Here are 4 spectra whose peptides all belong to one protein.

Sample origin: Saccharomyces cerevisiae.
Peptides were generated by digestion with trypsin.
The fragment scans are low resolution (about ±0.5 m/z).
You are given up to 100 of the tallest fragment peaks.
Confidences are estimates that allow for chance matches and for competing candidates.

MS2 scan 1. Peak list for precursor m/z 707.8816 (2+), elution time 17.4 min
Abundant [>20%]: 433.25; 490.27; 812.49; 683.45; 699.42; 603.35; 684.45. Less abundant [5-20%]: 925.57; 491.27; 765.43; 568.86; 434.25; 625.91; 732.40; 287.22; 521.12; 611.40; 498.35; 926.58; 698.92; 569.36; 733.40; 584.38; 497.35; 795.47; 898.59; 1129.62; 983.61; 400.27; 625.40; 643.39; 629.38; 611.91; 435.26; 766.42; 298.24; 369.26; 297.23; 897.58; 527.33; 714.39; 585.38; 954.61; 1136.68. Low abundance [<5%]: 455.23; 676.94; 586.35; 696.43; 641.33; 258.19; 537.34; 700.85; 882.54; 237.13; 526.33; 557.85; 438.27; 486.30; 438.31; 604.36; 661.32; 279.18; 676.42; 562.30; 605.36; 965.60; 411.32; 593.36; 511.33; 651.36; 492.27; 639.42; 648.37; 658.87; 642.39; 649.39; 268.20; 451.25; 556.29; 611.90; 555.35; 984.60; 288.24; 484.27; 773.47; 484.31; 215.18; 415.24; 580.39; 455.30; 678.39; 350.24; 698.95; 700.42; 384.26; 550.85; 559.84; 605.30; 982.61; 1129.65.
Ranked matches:
1) TGKPLSVELGPGLM[+15.9949] 99%
Fragment matches:
  279.18 y2
  287.22 b3
  384.26 b4
  415.24 y4-H2O
  433.25 y4
  434.25 y4 isotope
  490.27 y5
  491.27 y5 isotope
  497.35 b5
  568.86 b12++
  584.38 b6
  603.35 y6
  604.36 y6 isotope
  683.45 b7
  698.92 precursor-H2O++
  714.39 y7-H2O
  732.40 y7
  795.47 b8-NH3
  812.49 b8
  925.57 b9
  926.58 b9 isotope
  965.60 b10-NH3
  982.61 b10
  1136.68 b12

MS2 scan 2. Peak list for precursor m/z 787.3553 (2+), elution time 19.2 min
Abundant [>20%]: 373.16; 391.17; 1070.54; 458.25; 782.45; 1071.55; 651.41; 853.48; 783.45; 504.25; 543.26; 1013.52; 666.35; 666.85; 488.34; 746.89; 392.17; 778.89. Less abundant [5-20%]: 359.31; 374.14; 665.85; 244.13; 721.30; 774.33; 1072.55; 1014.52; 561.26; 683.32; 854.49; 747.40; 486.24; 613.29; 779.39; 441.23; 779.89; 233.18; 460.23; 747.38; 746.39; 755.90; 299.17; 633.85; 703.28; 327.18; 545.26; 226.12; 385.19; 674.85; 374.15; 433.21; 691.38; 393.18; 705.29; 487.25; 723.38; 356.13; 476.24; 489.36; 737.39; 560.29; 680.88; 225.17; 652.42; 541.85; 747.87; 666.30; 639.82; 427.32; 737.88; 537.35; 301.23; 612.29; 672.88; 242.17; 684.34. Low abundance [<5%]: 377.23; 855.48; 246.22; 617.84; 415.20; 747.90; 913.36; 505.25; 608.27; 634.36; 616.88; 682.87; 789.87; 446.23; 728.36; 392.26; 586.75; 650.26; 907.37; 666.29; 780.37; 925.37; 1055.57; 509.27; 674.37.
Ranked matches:
1) ENM[+15.9949]IGC[+57.0215]AMYELVK 99%
Fragment matches:
  226.12 b2-H2O
  244.13 b2
  246.22 y2
  359.31 y3
  373.16 b3-H2O
  391.17 b3
  392.17 b3 isotope
  476.24 a4
  486.24 b4-H2O
  488.34 y4
  489.36 y4 isotope
  504.25 b4
  505.25 b4 isotope
  543.26 b5-H2O
  561.26 b5
  634.36 y5-NH3
  651.41 y5
  652.42 y5 isotope
  665.85 y11++
  703.28 b6-H2O
  721.30 b6
  774.33 b7-H2O
  782.45 y6
  853.48 y7
  854.49 y7 isotope
  1013.52 y8
  1014.52 y8 isotope
  1070.54 y9
  1071.55 y9 isotope

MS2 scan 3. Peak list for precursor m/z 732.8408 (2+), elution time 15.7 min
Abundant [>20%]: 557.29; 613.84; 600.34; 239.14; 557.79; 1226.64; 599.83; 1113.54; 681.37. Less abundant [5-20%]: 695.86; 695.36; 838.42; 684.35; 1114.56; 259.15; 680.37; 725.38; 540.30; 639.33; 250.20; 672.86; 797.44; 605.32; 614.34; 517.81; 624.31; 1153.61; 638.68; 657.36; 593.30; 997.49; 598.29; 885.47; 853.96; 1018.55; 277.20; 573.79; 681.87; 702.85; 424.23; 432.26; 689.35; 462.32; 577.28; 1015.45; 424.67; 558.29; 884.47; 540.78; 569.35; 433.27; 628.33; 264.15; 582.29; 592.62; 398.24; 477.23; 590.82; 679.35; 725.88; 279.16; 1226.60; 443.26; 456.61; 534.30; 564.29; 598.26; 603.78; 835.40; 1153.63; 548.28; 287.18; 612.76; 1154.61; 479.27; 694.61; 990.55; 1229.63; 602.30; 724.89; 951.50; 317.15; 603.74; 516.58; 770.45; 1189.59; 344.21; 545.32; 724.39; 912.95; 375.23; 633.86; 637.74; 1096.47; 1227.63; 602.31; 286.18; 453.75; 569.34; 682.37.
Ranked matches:
1) FQVGDHISGGDIYG 99%
Fragment matches:
  239.14 y2
  259.15 b2-NH3
  375.23 b3
  432.26 b4
  557.29 b11++
  564.29 y6-NH3
  613.84 b12++
  684.35 b6
  797.44 b7
  884.47 b8
  1015.45 y10-H2O
  1096.47 b11-NH3
  1113.54 b11
  1114.56 b11 isotope
  1189.59 y12
  1226.64 b12
  1227.63 b12 isotope

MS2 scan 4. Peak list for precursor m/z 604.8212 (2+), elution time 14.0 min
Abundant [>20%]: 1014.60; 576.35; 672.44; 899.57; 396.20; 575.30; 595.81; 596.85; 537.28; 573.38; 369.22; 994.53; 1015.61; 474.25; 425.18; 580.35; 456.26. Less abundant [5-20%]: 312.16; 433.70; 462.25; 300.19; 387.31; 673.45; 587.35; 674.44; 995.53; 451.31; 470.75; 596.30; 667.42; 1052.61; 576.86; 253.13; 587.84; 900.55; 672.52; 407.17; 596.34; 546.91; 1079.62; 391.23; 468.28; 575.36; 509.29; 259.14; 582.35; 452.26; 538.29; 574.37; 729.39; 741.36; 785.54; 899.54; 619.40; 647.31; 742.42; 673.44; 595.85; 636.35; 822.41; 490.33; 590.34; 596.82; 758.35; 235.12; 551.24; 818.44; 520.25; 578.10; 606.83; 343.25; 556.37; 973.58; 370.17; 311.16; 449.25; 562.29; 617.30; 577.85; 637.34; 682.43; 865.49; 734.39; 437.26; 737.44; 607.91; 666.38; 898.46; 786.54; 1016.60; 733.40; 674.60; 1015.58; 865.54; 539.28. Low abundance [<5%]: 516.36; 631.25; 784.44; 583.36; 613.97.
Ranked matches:
1) GHDNLVGEVIR 99%
Fragment matches:
  387.31 y3
  396.20 a4
  407.17 b4-NH3
  516.36 y4
  520.25 b5-NH3
  537.28 b5
  556.37 y5-NH3
  573.38 y5
  576.35 y10++
  595.81 precursor-H2O++
  636.35 b6
  672.44 y6
  785.54 y7
  786.54 y7 isotope
  822.41 b8
  899.57 y8
  900.55 y8 isotope
  1014.60 y9
  1015.58 y9 isotope

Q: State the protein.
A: V-type proton ATPase catalytic subunit A (VMA1, P17255).

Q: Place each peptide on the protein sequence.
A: ENMIGCAMYELVK (39-51), GHDNLVGEVIR (53-63), TGKPLSVELGPGLM (89-102), FQVGDHISGGDIYG (147-160).

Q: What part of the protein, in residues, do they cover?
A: 52 of 1071 residues, which is 5%.